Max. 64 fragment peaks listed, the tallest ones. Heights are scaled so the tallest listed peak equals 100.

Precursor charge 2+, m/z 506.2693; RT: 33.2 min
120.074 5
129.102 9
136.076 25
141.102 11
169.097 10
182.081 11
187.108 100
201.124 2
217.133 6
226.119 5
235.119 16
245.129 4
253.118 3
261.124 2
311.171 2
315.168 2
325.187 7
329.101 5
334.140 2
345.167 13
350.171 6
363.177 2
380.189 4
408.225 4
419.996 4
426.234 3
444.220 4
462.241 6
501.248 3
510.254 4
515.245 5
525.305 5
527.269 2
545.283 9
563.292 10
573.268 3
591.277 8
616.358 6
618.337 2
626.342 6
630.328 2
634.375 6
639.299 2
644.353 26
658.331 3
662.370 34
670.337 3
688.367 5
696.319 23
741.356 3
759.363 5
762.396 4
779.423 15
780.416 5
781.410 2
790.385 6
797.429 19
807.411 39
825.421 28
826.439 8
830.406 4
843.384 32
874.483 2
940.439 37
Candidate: HPQVTVYPA (confidence 99%)
Formula: C47H70N12O13 | Precursor error: +5.4 ppm | Cleavages seen: 7 of 8 | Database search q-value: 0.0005 | Species: Homo sapiens | Measured neutral mass: 1010.524 Da | Order not fixed by the main ion series: P8-A9
Matched peaks:
120.074 5 n/a
129.102 9 n/a
136.076 25 imm. Y
141.102 11 n/a
169.097 10 n/a
182.081 11 n/a
187.108 100 y2
201.124 2 int VT
217.133 6 n/a
226.119 5 int PQ
235.119 16 b2
245.129 4 n/a
253.118 3 n/a
261.124 2 int YP
311.171 2 n/a
315.168 2 n/a
325.187 7 int PQV
329.101 5 n/a
334.140 2 n/a
345.167 13 b3-H2O
350.171 6 y3
363.177 2 b3
380.189 4 n/a
408.225 4 n/a
419.996 4 n/a
426.234 3 int PQVT
444.220 4 n/a
462.241 6 b4
501.248 3 n/a
510.254 4 n/a
515.245 5 n/a
525.305 5 int PQVTV
527.269 2 n/a
545.283 9 b5-H2O
563.292 10 b5
573.268 3 n/a
591.277 8 n/a
616.358 6 n/a
618.337 2 n/a
626.342 6 n/a
630.328 2 n/a
634.375 6 n/a
639.299 2 n/a
644.353 26 b6-H2O
658.331 3 n/a
662.370 34 b6
670.337 3 n/a
688.367 5 int PQVTVY
696.319 23 n/a
741.356 3 n/a
759.363 5 n/a
762.396 4 n/a
779.423 15 n/a
780.416 5 n/a
781.410 2 n/a
790.385 6 n/a
797.429 19 a7
807.411 39 b7-H2O
825.421 28 b7
826.439 8 n/a
830.406 4 n/a
843.384 32 n/a
874.483 2 y8
940.439 37 n/a
Further peaks fit a co-eluting peptide: APFGEKEAY/2 at m/z 506.25, with b2 169.097; y1 182.081; y2 253.118; y4 510.254; b6 630.328; y5 639.299; y6 696.319; b7 759.363; b8 830.406; y7 843.384; y8 940.439

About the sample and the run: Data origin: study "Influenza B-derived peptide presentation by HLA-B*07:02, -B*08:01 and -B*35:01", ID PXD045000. The origin of the sample is Homo sapiens. The sample: strain: C1R.B*35:01; material: B-lymphoblastoid cells; genotype: transfected with HLA-B*35:01; treatment: uninfected; extract: HLA class I peptides immunopurified with W6/32 antibody; fraction: pool 2. Enzyme field: none; sample not digested. The measurements were made on Q Exactive.